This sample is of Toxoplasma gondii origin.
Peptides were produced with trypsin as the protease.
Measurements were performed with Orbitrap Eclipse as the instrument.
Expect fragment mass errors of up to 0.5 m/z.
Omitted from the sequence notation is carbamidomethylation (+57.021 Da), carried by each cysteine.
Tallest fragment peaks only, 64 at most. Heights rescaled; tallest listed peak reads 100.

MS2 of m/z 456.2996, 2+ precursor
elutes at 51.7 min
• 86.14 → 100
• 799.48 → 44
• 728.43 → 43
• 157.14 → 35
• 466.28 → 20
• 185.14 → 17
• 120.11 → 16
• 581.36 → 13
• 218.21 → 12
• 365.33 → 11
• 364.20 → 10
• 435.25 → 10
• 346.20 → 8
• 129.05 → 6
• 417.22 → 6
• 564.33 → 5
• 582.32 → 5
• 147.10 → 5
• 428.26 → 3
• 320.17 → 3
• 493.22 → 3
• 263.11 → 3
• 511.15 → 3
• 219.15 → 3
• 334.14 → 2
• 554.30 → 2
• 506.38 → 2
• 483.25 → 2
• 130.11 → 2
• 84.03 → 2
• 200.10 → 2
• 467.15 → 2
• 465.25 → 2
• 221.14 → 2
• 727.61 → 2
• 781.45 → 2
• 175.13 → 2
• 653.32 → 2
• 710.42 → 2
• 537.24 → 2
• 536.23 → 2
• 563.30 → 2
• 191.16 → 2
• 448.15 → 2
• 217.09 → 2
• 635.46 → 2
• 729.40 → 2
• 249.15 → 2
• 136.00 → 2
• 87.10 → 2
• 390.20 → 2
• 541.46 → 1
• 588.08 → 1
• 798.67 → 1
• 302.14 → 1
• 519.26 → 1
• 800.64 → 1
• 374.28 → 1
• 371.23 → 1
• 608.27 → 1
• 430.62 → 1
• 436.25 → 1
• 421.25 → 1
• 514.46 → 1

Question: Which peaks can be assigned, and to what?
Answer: 129.05 y1-H2O, 147.10 y1, 157.14 a2, 185.14 b2, 200.10 y2-H2O, 218.21 y2, 364.20 y7++, 371.23 b4, 428.26 y4, 466.28 b5-H2O, 467.15 b5-H2O M+1, 563.30 b6-H2O, 581.36 b6, 582.32 b6 M+1, 710.42 y7-NH3, 727.61 y7, 781.45 y8-NH3

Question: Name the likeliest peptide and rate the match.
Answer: LASVLPLAK
Estimated probability: 99%

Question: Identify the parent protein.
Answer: Vacuolar protein sorting 16, putative (TGME49_320670, A0A125YWI2), residues 586 to 594.

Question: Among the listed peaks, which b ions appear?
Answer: b2, b4 and b6.

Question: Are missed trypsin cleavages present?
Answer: No missed cleavages.

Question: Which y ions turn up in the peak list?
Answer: y1, y2, y4 and y7.